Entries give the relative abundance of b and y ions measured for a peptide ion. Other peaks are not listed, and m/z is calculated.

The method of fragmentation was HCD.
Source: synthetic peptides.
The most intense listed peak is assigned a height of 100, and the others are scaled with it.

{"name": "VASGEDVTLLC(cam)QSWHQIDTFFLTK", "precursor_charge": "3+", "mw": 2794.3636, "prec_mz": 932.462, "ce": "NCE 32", "peak_list": [[147.113, 34, "y1+"], [171.113, 100, "b2+"], [248.160, 85, "y2+"], [258.145, 22, "b3+"], [361.245, 42, "y3+"], [508.313, 44, "y4+"], [559.236, 33, "b6+"], [625.332, 13, "y10++"], [655.381, 11, "y5+"], [756.429, 37, "y6+"], [871.456, 31, "y7+"], [872.436, 8, "b9+"], [905.933, 16, "y14++"], [906.423, 45, "b16++"], [962.475, 32, "y15++"], [962.965, 54, "b17++"], [984.540, 23, "y8+"], [1019.017, 17, "y16++"], [1069.541, 28, "y17++"], [1112.599, 33, "y9+"], [1119.075, 7, "y18++"], [1176.588, 11, "y19++"], [1249.658, 41, "y10+"], [1313.136, 10, "y22++"], [1435.737, 20, "y11+"], [1522.769, 23, "y12+"], [1810.858, 13, "y14+"], [1811.838, 14, "b16+"], [1923.942, 8, "y15+"], [1924.922, 14, "b17+"]]}

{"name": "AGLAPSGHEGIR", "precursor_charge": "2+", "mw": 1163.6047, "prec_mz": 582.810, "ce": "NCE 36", "peak_list": [[129.066, 2, "b2+"], [175.119, 8, "y1+"], [242.150, 42, "b3+"], [313.187, 4, "b4+"], [334.677, 5, "y6++"], [345.224, 12, "y3+"], [378.193, 7, "y7++"], [426.720, 41, "y8++"], [462.238, 10, "y9++"], [474.267, 6, "y4+"], [611.326, 5, "y5+"], [668.347, 13, "y6+"], [755.379, 25, "y7+"], [852.432, 100, "y8+"], [923.469, 13, "y9+"]]}

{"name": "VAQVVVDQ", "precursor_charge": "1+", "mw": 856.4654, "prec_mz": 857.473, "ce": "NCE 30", "peak_list": [[147.076, 4, "y1+"], [171.113, 7, "b2+"], [262.103, 19, "y2+"], [299.171, 100, "b3+"], [361.172, 4, "y3+"], [398.240, 95, "b4+"], [460.240, 5, "y4+"], [497.308, 51, "b5+"], [559.309, 2, "y5+"], [596.377, 7, "b6+"], [711.404, 2, "b7+"]]}

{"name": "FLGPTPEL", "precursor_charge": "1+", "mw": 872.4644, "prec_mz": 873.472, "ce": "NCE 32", "peak_list": [[261.160, 3, "b2+"], [318.181, 5, "b3+"], [358.197, 100, "y3+"], [459.245, 7, "y4+"], [516.282, 7, "b5+"], [556.298, 9, "y5+"], [613.319, 13, "y6+"], [726.403, 3, "y7+"], [742.377, 3, "b7+"]]}

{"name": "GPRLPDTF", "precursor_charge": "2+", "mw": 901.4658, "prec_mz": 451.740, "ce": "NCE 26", "peak_list": [[155.081, 1, "b2+"], [166.086, 96, "y1+"], [261.163, 8, "b5++"], [267.134, 38, "y2+"], [311.183, 10, "b3+"], [318.677, 8, "b6++"], [369.201, 39, "b7++"], [423.229, 3, "y7++"], [424.267, 30, "b4+"], [479.214, 7, "y4+"], [521.319, 5, "b5+"], [592.298, 1, "y5+"], [636.346, 100, "b6+"], [737.394, 96, "b7+"], [748.399, 3, "y6+"]]}

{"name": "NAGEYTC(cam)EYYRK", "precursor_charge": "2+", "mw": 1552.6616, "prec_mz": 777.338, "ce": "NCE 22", "peak_list": [[147.113, 5, "y1+"], [186.087, 40, "b2+"], [243.109, 11, "b3+"], [303.214, 14, "y2+"], [372.151, 43, "b4+"], [466.277, 12, "y3+"], [535.215, 14, "b5+"], [591.766, 13, "y8++"], [629.341, 20, "y4+"], [636.262, 6, "b6+"], [656.287, 11, "y9++"], [684.798, 100, "y10++"], [704.285, 16, "b11++"], [720.317, 41, "y11++"], [758.383, 9, "y5+"], [796.293, 3, "b7+"], [918.414, 27, "y6+"], [925.336, 6, "b8+"], [1019.461, 38, "y7+"], [1088.399, 4, "b9+"], [1182.525, 54, "y8+"], [1251.462, 3, "b10+"], [1311.567, 6, "y9+"], [1368.589, 31, "y10+"], [1407.563, 6, "b11+"]]}

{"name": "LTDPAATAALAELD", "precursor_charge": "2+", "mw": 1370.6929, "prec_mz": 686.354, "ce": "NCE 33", "peak_list": [[134.045, 45, "y1+"], [215.139, 44, "b2+"], [247.129, 100, "y2+"], [330.166, 15, "b3+"], [569.293, 23, "b6+"], [631.330, 39, "y6+"], [670.341, 18, "b7+"], [741.378, 17, "b8+"], [812.415, 67, "b9+"], [925.499, 34, "b10+"], [996.536, 16, "b11+"], [1125.579, 16, "b12+"]]}